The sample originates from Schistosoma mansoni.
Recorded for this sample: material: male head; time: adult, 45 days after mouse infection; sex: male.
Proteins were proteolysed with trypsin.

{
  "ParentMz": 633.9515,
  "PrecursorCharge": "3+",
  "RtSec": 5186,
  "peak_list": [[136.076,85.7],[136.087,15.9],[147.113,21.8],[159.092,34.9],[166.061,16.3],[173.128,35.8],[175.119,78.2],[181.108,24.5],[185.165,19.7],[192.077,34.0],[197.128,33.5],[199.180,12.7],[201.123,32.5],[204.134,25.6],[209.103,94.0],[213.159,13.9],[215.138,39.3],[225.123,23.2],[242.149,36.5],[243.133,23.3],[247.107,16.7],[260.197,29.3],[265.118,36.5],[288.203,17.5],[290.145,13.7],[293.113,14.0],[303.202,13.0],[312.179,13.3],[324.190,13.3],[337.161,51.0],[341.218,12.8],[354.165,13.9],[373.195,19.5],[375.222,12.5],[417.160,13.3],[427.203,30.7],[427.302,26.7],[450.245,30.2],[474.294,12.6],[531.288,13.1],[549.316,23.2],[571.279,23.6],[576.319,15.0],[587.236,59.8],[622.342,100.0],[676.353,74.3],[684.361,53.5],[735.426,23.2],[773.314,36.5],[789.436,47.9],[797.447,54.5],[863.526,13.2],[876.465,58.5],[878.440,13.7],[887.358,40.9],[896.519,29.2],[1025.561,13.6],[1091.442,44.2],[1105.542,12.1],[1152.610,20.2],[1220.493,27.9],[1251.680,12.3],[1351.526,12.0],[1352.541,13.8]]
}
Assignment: AHQLVMEGFNWC[+57.0215]HDR - 99%
Error: +1.2 ppm | Share of listed intensity explained: 33% | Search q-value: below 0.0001 | From protein: Serine/threonine-protein phosphatase (C1LZY9) | Residues: 242-256 | Observed mass: 1898.833 Da
Fragment matches: 159.09 imm W; 175.12 y1; 181.11 a2; 209.10 b2; 290.15 y2; 337.16 b3; 341.22 internal QLV; 427.20 y3; 450.25 b4; 549.32 b5; 587.24 y4; 773.31 y5; 887.36 y6; 1091.44 y8; 1220.49 y9; 1351.53 y10; 1352.54 y10+i
Likely co-fragmented peptide: EYLQLVSSDKLPVNHR, charge 3, m/z 633.34; its peaks: 293.11 b2; 312.18 y2; 622.34 y5; 735.43 y6; 863.53 y7; 1152.61 y10; 1251.68 y11